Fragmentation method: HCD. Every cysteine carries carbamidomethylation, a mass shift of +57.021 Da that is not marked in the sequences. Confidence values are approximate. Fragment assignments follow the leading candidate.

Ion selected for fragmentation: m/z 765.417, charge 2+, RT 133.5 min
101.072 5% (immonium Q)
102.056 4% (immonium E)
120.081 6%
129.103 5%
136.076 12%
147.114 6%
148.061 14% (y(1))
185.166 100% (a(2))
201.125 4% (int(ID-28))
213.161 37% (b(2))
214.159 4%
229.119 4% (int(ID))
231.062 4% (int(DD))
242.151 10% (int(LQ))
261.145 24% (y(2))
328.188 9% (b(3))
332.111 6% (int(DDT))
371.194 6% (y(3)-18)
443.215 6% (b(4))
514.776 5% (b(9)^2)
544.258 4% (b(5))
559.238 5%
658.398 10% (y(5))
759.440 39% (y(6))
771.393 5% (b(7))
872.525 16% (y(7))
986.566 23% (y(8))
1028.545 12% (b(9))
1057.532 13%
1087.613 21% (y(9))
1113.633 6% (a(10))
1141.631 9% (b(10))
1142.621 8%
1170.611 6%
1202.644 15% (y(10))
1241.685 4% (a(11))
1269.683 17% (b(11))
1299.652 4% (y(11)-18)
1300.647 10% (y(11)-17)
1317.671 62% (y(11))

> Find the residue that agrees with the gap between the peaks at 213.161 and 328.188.
gap=115.027; residue=aspartate (D); residue mass=115.027

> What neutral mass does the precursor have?
1528.819 Da, obtained as 2 × (m/z − 1.00728).

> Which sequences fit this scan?
- VIDDTNITRLQLE, 0.99

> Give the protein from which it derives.
Keratin, type I cytoskeletal 18 (KRT18, P05783), residues 188 to 200.